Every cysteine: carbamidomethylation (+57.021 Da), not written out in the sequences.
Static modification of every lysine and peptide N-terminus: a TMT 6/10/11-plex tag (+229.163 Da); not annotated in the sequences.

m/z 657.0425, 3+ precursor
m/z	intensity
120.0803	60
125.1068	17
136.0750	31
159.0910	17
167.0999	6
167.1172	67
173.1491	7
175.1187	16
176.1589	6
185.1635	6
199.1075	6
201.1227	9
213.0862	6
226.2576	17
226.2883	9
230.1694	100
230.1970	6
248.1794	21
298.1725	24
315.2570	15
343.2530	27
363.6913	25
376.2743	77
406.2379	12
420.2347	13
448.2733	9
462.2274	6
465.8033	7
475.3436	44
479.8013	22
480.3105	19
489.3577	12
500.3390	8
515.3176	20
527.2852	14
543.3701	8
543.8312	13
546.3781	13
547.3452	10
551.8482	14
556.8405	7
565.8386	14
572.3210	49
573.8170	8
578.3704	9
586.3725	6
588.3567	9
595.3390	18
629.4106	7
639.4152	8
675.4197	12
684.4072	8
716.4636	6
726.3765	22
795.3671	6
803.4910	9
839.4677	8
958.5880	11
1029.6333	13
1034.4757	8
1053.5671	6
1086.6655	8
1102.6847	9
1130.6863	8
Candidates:
1. LHN(deam)MIVDLDNVVK [0.99]
Precursor error: -3.2 ppm | Share of listed intensity explained: 40% | Cleavages seen: 9 of 12 | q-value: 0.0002 | Organism: Homo sapiens | Neutral mass: 1968.106 Da | Stretches of unproven order: V6-D7, D9-V11
Matched peaks:
230.1694 whole tag
298.1725 b3(2+)
315.2570 a1
343.2530 b1
363.6913 b4(2+)
376.2743 y1
420.2347 b5(2+)
475.3436 y2
480.3105 b2
527.2852 b7(2+)
565.8386 y8(2+)
595.3390 b3
726.3765 b4
803.4910 y5
839.4677 b5
1053.5671 b7

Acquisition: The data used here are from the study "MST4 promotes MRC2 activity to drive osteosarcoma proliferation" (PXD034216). Sample species: Homo sapiens. Sample details: strain: SaOS-2; material: osteosarcoma cells; tmt mix: MST4 overexpression and empty vector control, three replicates each. Enzyme used for proteolysis: trypsin. Spectra were recorded on Orbitrap Fusion using HCD fragmentation.